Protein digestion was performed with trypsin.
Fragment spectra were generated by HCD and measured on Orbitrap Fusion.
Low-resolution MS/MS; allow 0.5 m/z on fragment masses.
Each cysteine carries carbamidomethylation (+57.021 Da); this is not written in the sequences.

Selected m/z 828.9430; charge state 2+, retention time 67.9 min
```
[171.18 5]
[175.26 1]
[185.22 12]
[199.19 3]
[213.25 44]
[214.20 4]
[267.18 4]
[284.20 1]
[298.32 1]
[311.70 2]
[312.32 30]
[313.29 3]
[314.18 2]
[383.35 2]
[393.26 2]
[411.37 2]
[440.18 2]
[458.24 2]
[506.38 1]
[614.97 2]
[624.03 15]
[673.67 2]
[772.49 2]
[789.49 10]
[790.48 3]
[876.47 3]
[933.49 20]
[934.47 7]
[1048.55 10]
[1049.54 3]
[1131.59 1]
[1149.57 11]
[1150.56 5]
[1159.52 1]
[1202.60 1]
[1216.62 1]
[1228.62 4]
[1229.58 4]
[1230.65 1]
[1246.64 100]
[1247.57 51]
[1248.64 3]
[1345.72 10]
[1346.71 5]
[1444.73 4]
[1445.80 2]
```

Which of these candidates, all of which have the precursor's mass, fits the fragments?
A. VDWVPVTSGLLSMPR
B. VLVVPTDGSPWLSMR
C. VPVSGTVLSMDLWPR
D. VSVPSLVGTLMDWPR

Answer: B (VLVVPTDGSPWLSMR). Matching the b and y ions to the spectrum gives 1 for A, 16 for B, 4 for C and 3 for D.

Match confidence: very strong, 99%
Peak assignments:
- y1+, 175.26
- y3+, 393.26
- y4+, 506.38
- y6+, 789.49
- y7+, 876.47
- y8+, 933.49
- y9+, 1048.55
- y10+, 1149.57
- y11+, 1246.64
- y11++, 624.03
- y12+, 1345.72
- y12++, 673.67
- y13+, 1444.73
- b2+, 213.25
- b3+, 312.32
- b4+, 411.37
- y10-H2O+, 1131.59
- y11-H2O+, 1228.62
- y11-H2O++, 614.97
- a2+, 185.22
- a4+, 383.35
- y6+ 13C, 790.48
- y8+ 13C, 934.47
- y9+ 13C, 1049.54
- y10+ 13C, 1150.56
- y11+ 13C, 1247.57
- y12+ 13C, 1346.71
- y13+ 13C, 1445.80